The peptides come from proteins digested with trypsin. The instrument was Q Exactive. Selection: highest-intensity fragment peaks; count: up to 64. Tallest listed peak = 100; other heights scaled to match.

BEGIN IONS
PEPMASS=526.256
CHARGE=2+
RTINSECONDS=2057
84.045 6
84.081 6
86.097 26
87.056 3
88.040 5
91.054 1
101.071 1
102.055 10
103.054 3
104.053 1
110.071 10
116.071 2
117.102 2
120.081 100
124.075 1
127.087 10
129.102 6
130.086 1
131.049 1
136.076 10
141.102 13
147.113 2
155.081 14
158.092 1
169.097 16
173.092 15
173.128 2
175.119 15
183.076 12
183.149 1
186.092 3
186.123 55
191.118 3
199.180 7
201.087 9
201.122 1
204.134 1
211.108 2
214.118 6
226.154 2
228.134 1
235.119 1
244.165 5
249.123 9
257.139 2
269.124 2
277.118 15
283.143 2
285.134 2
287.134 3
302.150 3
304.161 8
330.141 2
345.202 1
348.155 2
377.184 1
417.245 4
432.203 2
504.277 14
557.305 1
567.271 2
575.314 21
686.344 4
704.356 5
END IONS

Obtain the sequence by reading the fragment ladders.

With m/z 526.256 and charge 2+, the precursor has a neutral mass of 1050.497 Da.

In the y series, reading runs from the C-terminus and begins at water plus a proton (19.018):
y1 175.119: +156.101 = R
y2 304.161: +129.042 = E
y3 417.245: +113.084 = L/I
y4 504.277: +87.032 = S
y5 575.314: +71.037 = A
y6 704.356: +129.042 = E
The last y ion falls 347.15 short of MH+, which corresponds to a gap of unknown composition

b-ion series, N-terminus onward, starting at 1.007 (a proton):
b2 201.087: +200.080 = possibly A + E, or C + P
b3 348.155: +147.068 = F

Together the steps give {200.080}FEASLER, with each open stretch written as its mass. Mass does not tell L from I, so L stands for either.

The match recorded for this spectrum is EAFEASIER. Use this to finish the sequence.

Gap 200.080 -> EA (200.080)
Peptide mass: 1050.498 Da (calculated).

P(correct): 99%
Fragment matches:
- 175.12: y1
- 304.16: y2
- 417.25: y3
- 504.28: y4
- 575.31: y5
- 704.36: y6
- 201.09: b2
- 348.16: b3
- 158.09: y1-17
- 287.13: y2-17
- 557.31: y5-18
- 686.34: y6-18
- 183.08: b2-18
- 330.14: b3-18
- 102.06: a1
- 173.09: a2
- 173.13: int. SI-28
- 201.12: int. SI
- 249.12: int. FE-28
- 277.12: int. FE
- 84.05: imm E-18
- 86.10: imm L/I
- 120.08: imm F